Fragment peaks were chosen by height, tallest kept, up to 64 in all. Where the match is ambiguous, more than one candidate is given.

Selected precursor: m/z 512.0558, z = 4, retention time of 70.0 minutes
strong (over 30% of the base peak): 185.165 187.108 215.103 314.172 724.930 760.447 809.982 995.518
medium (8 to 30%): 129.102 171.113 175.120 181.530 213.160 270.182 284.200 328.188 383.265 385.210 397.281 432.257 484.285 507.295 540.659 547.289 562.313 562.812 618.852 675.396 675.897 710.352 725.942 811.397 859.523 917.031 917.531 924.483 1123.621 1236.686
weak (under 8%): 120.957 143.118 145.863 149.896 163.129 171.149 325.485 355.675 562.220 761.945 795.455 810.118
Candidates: {"LVDVVAVILKALTYDEKR": "99%"}
Modifications: none; Molecular formula: C94H161N23O27; Monoisotopic mass: 2044.1932 Da; Mass error: +0.4 ppm; Intensity explained: 88%; Cleavages seen: 15 of 17; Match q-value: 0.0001; Observed mass: 2044.194 Da; Order not shown by the fragments: L1-V2, E16-K17
Assigned peaks: {"int. VA-CO": 143.118, "int. VA": 171.113, "y1": 175.120, "a2": 185.165, "int. VD-CO": 187.108, "b2": 213.160, "int. VD": 215.103, "int. VVA": 270.182, "int. AVI": 284.200, "int. VDV": 314.172, "b3": 328.188, "y5²⁺": 355.675, "int. VAVI": 383.265, "int. DVVA": 385.210, "int. AVIL": 397.281, "y3": 432.257, "y13³⁺": 507.295, "y4": 547.289, "y9²⁺": 562.313, "y9²⁺ M+1": 562.812, "y10²⁺": 618.852, "y11²⁺": 675.396, "y11²⁺ M+1": 675.897, "y5": 710.352, "y12²⁺": 724.930, "y13²⁺": 760.447, "y14²⁺": 809.982, "y6": 811.397, "y15²⁺": 859.523, "y16²⁺": 917.031, "y16²⁺ M+1": 917.531, "y7": 924.483, "y8": 995.518, "y9": 1123.621, "y10": 1236.686}

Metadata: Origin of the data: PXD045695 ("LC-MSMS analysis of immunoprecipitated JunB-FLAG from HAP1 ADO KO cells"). The sample derives from Homo sapiens. Sample conditions: strain: HAP1; material: cells; genotype: ADO knockout, transfected with JUNB-FLAG plasmid; health: chronic myelogenous leukemia derived cell line; treatment: non-targeting control siRNA; dose: 25 nM siRNA; medium: IMDM; extract: JUNB-FLAG immunoprecipitation (Flag-Trap), Arg-C digest. Run on Orbitrap Eclipse, fragmented with HCD.